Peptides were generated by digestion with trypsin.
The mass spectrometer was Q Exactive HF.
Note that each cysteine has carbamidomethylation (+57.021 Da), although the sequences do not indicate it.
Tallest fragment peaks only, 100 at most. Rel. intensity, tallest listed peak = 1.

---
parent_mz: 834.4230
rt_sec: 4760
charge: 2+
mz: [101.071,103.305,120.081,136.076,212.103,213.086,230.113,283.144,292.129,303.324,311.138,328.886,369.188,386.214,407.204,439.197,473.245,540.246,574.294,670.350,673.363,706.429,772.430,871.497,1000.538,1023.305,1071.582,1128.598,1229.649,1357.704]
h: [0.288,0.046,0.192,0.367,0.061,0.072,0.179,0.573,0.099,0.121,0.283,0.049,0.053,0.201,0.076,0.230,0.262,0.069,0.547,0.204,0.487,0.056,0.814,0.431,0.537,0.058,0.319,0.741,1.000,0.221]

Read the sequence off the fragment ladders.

Precursor at m/z 834.4230 and 2+, hence neutral mass 1666.831 Da.

Series: y; read from: C-terminus; start: water plus a proton (19.018):
y 386.214: +367.196 = residues not identified by this step
y 473.245: +87.031 = S
y 574.294: +101.049 = T
y 673.363: +99.069 = V
y 772.430: +99.067 = V
y 871.497: +99.067 = V
y 1000.538: +129.041 = E
y 1071.582: +71.044 = A
y 1128.598: +57.016 = G
y 1229.649: +101.051 = T
y 1357.704: +128.055 = Q
Delta (MH+ - last y): 310.13 = maybe F + Y; order not shown

b series, read from the N-terminus, beginning at a proton (1.007):
b2 311.138: +310.131 = maybe F + Y; order not shown
b3 439.197: +128.059 = Q
b4 540.246: +101.049 = T

Combined: [310.131]QTGAEVVVTS[367.196]. These steps give only the mass of each gap.

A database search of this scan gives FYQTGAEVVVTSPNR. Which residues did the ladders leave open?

- FY: calculated 310.132, observed 310.131
- PNR: calculated 367.197, observed 367.196
Peptide mass: 1666.831 Da (calculated).

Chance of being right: 99%
Interpreted peaks: y12 1229.649, y7 772.430, y11 1128.598, a2 283.144, y5 574.294, y9 1000.538, y6 673.363, y8 871.497, imm Y 136.076, y10 1071.582, imm Q 101.071, b2 311.138, y4 473.245, b3 439.197, y13 1357.704, y13-H2O²⁺ 670.350, y3 386.214, imm F 120.081, int QT 230.113, int YQ 292.129, b4 540.246, int PN 212.103, y3-NH3 369.188